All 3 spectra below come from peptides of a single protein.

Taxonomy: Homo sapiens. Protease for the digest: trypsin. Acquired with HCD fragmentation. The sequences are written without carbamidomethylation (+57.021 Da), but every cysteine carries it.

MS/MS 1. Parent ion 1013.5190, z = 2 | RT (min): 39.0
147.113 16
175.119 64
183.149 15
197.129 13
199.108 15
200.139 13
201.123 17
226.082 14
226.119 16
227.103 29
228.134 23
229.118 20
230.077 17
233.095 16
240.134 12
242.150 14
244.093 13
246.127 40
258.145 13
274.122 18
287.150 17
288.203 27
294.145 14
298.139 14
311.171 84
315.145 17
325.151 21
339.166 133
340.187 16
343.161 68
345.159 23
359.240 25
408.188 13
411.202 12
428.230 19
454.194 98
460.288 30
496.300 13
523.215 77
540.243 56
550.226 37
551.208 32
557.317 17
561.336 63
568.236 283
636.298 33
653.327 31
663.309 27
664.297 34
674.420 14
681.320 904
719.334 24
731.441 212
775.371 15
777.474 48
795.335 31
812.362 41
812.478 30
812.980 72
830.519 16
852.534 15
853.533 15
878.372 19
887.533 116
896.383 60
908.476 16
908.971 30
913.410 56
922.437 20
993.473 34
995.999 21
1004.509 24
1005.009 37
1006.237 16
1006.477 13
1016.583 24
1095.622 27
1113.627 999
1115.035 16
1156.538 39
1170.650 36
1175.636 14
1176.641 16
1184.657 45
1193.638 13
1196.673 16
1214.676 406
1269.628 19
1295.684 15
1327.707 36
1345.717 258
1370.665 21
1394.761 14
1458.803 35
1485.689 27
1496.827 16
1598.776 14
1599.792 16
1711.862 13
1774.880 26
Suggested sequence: (pyro)-QNIDNLMTPEGVGLTTALR [confident]
Fragment matches:
1113.627 → y11+
681.320 → b6+
1214.676 → y12+
568.236 → b5+
1345.717 → y13+
731.441 → y7+
339.166 → b3+
887.533 → y9+
454.194 → b4+
311.171 → a3+
343.161 → internal-NID
175.119 → y1+
561.336 → y5+
896.383 → b8-NH3+
540.243 → a5+
913.410 → b8+
812.362 → b7+
1005.009 → parent-NH3++
550.226 → b5-H2O+
1327.707 → y13-H2O+
1458.803 → y14+
664.297 → b6-NH3+
551.208 → b5-NH3+
795.335 → b7-NH3+
653.327 → a6+
460.288 → y4+
227.103 → internal-PE
1095.622 → y11-H2O+
288.203 → y2+
663.309 → b6-H2O+
359.240 → y3+
1016.583 → y10+
1004.509 → parent-H2O++
228.134 → internal-NI
229.118 → internal-ID
557.317 → y11++
201.123 → internal-ID-CO
230.077 → internal-DN
1196.673 → y12-H2O+
233.095 → internal-MT
199.108 → internal-TP
674.420 → y6+
226.082 → b2+
200.139 → internal-NI-CO

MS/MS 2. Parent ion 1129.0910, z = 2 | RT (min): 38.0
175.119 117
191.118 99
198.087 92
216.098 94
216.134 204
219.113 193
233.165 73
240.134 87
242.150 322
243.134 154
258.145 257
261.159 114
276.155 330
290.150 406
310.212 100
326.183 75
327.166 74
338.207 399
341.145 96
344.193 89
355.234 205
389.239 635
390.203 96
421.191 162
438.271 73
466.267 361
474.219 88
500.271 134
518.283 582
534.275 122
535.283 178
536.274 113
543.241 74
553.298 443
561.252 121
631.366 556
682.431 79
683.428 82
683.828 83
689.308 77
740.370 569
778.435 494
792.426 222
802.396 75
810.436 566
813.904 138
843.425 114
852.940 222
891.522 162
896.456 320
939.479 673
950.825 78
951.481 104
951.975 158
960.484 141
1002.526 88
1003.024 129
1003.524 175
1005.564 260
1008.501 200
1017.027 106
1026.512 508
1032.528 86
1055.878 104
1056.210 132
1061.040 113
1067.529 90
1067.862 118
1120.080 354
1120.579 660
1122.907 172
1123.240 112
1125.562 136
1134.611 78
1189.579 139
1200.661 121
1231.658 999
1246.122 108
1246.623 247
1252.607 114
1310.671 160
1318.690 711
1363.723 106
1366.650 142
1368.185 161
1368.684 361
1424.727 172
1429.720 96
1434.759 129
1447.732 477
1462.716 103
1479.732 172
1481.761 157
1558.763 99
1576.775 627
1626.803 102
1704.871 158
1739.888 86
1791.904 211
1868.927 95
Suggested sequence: (pyro)-QLLQSKEESPENLFLELEK [confident]
Fragment matches:
1231.658 → y10+
1318.690 → y11+
939.479 → b8+
1120.579 → parent-NH3++
389.239 → y3+
1576.775 → y13+
518.283 → y4+
740.370 → b13++
810.436 → b7+
631.366 → y5+
1026.512 → b9+
778.435 → y6+
1447.732 → y12+
553.298 → b5+
338.207 → b3+
466.267 → b4+
1120.080 → parent-H2O++
276.155 → y2+
242.150 → internal-LQ
896.456 → y15++
1005.564 → y8+
258.145 → y2-H2O+
852.940 → y14++
792.426 → b7-H2O+
1791.904 → y15+
355.234 → internal-LLQ
216.134 → internal-SK
1008.501 → b9-H2O+
535.283 → b5-H2O+
1479.732 → b13+
891.522 → y7+
1704.871 → y14+
951.975 → y16-NH3++
243.134 → internal-LE
1366.650 → b12+
960.484 → y16++
813.904 → b14++
500.271 → y4-H2O+
1252.607 → b11+
261.159 → internal-LF
536.274 → b5-NH3+
1017.027 → y17++
951.481 → y16-H2O++
1462.716 → b13-NH3+
1626.803 → b14+
310.212 → a3+
1558.763 → y13-H2O+
341.145 → internal-PEN
1429.720 → y12-H2O+
390.203 → internal-FLE
1868.927 → b16+
216.098 → internal-QS
198.087 → internal-QS-H2O
344.193 → internal-QSK
474.219 → internal-SKEE
1739.888 → b15+
683.828 → b12++
1134.611 → y9+
326.183 → internal-QSK-H2O
233.165 → internal-LF-CO
438.271 → a4+

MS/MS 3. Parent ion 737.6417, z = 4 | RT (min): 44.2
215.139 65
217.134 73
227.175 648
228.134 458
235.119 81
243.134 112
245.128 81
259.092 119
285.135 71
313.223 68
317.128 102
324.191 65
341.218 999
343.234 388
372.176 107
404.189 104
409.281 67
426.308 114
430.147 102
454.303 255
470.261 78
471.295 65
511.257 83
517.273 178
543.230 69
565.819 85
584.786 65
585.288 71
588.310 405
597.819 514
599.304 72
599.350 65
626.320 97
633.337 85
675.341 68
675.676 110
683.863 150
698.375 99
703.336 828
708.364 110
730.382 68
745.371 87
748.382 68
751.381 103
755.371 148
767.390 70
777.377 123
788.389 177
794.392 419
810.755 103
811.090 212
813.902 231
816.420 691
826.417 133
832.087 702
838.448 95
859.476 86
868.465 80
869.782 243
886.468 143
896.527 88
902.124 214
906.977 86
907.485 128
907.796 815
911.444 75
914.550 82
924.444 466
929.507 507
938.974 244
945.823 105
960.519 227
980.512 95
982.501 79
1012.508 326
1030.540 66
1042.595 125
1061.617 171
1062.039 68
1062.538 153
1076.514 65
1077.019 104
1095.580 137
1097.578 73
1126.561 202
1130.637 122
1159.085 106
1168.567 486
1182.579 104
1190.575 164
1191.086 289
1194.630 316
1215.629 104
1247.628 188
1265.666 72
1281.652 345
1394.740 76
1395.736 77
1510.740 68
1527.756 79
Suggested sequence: LINLLEEVFHLMETAPHTM(ox)IQQPVK [confident]
Fragment matches:
341.218 → b3+
907.796 → y23+++
832.087 → y21+++
227.175 → b2+
597.819 → y10++
228.134 → internal-IN
794.392 → y20+++
343.234 → y3+
1012.508 → y17++
1194.630 → y10+
1191.086 → y20++
454.303 → b4+
938.974 → y16++
869.782 → y22+++
813.902 → y14++
960.519 → y8+
1126.561 → y19++
1247.628 → y21++
1062.538 → y18++ iso1
683.863 → y12++
826.417 → b21+++
907.485 → y16-CH4SO++ iso1
1130.637 → y10-CH4SO+
259.092 → internal-EE
426.308 → a4+
243.134 → internal-LE
675.676 → y17+++ iso1
708.364 → y18+++
372.176 → internal-LEE
1159.085 → y20-CH4SO++
1182.579 → y20-NH3++
1215.629 → y21-CH4SO++
751.381 → y19+++
626.320 → y16+++
980.512 → y17-CH4SO++
859.476 → y7+
906.977 → y16-CH4SO++
633.337 → y11++
565.819 → y10-CH4SO++
235.119 → internal-PH
868.465 → b15-H2O++
470.261 → internal-NLLE
1097.578 → y9+
1265.666 → y11+
285.135 → internal-FH
748.382 → y13++
675.341 → y17+++
1062.039 → y18++
313.223 → a3+
471.295 → y4+
324.191 → b3-NH3+
599.350 → y5+
215.139 → internal-LE-CO

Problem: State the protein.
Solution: Protein virilizer homolog (VIRMA, Q69YN4).